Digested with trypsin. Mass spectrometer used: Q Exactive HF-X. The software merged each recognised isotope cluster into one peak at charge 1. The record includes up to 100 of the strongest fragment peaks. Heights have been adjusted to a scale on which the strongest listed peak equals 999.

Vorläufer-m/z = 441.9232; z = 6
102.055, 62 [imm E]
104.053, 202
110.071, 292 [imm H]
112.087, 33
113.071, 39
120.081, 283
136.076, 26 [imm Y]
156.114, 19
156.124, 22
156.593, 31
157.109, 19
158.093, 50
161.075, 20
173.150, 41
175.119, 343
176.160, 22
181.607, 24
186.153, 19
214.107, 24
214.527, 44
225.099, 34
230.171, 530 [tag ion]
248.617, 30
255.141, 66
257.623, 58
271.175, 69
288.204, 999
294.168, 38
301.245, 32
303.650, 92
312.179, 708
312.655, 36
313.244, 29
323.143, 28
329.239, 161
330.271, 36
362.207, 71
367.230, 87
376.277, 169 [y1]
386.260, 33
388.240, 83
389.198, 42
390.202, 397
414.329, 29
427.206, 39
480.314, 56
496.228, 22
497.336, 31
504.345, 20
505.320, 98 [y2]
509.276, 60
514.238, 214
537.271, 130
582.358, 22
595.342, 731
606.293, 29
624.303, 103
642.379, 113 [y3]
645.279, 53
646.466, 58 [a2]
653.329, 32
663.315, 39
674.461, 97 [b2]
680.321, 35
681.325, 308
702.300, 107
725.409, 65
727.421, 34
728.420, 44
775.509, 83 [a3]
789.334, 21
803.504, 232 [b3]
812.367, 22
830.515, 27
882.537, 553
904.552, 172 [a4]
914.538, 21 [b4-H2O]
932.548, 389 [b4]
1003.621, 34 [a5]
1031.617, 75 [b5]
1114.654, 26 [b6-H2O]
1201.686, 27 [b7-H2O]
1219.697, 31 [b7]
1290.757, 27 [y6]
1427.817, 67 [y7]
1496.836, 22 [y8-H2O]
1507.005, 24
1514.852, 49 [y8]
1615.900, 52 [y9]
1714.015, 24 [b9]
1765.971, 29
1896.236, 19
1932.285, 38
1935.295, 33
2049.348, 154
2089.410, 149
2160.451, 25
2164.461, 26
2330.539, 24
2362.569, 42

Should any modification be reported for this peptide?
Yes. Modification(s): a TMT 6/10/11-plex tag on the N-terminus, a TMT 6/10/11-plex tag on K2, a TMT 6/10/11-plex tag on K9 and a TMT 6/10/11-plex tag on K14.

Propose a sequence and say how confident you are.
  [+229.1629]-SK[+229.1629]EEVTSHK[+229.1629]YQHEK[+229.1629] (very strong, 99%)

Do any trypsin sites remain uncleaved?
Count: 2. Location: after K2 and K9.